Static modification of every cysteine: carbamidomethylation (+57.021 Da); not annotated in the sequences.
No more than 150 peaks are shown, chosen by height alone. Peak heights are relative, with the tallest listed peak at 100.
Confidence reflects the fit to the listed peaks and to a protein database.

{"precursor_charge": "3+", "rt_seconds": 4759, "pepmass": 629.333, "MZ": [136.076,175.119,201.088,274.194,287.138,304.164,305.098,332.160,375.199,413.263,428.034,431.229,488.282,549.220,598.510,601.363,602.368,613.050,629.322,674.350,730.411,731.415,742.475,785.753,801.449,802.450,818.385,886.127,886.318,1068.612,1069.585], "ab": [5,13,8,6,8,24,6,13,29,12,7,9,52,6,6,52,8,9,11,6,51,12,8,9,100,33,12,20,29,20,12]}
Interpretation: W[+31.9898]LVLCNPGLAEIIAER
Probability: 90%
PTMs: dioxidation on W1 | Chemical formula: C84H136N22O25S | Monoisotopic mass: 1884.9768 Da | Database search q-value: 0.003 | Protein: Glycogen phosphorylase, muscle form (PYGM, P00489) | Observed mass: 1884.977 Da | Order not fixed by the main ion series: W1-L2, L4-N6, P7-L9
Peak annotations: 801.449 y7, 488.282 y4, 601.363 y5, 730.411 y6, 802.450 y7 iso1, 375.199 y3, 304.164 y2, 1068.612 y10, 175.119 y1, 332.160 b2, 818.385 b6, 731.415 y6 iso1, 431.229 b3, 602.368 y5 iso1, 201.088 internal-AE, 287.138 y2-NH3

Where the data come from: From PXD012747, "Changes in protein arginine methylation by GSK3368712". The origin of the sample is Homo sapiens. The protease used was trypsin. How were the ions fragmented? By HCD.